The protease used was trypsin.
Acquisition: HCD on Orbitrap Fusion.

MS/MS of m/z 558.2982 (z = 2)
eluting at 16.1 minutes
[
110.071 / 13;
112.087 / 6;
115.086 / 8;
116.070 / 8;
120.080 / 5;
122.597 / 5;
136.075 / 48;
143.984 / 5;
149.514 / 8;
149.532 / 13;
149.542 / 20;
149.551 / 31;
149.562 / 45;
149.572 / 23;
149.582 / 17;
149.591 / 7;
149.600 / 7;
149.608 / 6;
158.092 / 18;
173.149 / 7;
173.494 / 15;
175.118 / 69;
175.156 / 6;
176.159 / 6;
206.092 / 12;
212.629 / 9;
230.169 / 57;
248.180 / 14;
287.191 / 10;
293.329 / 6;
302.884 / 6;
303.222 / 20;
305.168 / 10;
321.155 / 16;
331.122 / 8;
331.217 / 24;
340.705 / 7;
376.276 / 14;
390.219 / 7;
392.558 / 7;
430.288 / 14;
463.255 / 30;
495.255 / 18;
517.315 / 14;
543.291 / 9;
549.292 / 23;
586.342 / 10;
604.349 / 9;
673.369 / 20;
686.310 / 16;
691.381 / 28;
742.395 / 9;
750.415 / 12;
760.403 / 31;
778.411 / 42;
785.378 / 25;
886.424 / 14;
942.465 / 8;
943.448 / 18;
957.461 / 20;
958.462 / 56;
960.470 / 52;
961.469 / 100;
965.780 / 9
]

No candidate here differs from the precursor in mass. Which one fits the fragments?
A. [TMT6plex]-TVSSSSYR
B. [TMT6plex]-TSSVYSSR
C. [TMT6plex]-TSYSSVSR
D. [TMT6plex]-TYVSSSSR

Result: A, [TMT6plex]-TVSSSSYR.

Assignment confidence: near certain, 99%
Fragment matches:
| m/z | ion |
|---|---|
| 175.118 | y1 |
| 230.169 | tag ion |
| 136.075 | imm Y |
| 778.411 | b6 |
| 760.403 | b6-H2O |
| 691.381 | b5 |
| 785.378 | y7 |
| 331.217 | b1 |
| 549.292 | precursor-H2O^2+ |
| 673.369 | b5-H2O |
| 303.222 | a1 |
| 158.092 | y1-NH3 |
| 321.155 | y2-NH3 |
| 686.310 | y6 |
| 517.315 | b3 |
| 430.288 | b2 |
| 750.415 | a6 |
| 586.342 | b4-H2O |
| 604.349 | b4 |
| 112.087 | imm R-NH3 |